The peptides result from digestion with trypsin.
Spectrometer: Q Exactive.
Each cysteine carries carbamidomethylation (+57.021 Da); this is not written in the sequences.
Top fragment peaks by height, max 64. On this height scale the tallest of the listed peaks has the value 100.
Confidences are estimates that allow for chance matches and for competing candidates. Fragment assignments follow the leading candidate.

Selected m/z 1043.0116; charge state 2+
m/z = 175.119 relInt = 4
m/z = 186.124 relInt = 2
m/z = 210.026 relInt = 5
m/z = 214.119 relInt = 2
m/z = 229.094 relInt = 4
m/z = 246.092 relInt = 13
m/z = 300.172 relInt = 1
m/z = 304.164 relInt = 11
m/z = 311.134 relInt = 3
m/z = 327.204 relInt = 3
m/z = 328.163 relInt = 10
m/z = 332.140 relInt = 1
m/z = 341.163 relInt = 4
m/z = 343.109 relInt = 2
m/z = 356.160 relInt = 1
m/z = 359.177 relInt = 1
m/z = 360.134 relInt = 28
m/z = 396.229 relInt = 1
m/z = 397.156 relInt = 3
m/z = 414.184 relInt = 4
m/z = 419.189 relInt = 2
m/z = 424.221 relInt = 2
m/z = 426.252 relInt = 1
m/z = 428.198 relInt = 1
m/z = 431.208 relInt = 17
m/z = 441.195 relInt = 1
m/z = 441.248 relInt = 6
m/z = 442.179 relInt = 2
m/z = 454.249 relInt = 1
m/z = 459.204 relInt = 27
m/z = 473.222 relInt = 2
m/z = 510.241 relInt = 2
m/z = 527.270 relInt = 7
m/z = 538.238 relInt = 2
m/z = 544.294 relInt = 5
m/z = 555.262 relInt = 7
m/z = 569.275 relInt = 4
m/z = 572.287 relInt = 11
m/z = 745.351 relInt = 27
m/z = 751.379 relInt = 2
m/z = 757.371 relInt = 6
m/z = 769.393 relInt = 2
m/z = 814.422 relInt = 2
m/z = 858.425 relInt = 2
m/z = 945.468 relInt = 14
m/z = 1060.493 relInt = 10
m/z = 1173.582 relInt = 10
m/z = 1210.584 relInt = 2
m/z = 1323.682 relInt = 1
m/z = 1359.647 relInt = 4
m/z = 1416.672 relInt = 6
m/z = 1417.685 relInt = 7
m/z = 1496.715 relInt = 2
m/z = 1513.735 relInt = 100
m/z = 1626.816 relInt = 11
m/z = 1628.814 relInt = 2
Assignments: y1 175.119, internal NV-CO 186.124, internal NV 214.119, internal NN 229.094, b2 246.092, internal WI 300.172, y2 304.164, internal NVL 327.204, internal NNV 328.163, a3 332.140, internal PGW 341.163, b3-NH3 343.109, b3 360.134, y3 419.189, a4 431.208, b4-H2O 441.195, internal NNVL 441.248, b4-NH3 442.179, internal LPGW 454.249, b4 459.204, a5 544.294, b5-NH3 555.262, internal PGWID 569.275, b5 572.287, y6 745.351, y13++ 757.371, y7 858.425, y8 945.468, y9 1060.493, y10 1173.582, y11 1359.647, y12 1416.672, y12 13C 1417.685, y13-NH3 1496.715, y13 1513.735, y14 1626.816
Leading candidate: MNNVLPGWIDSLPQTDER 99%
Chemical formula: C90H141N25O30S
Cleavages seen: 14 of 17
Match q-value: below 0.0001
Measured neutral mass: 2084.009 Da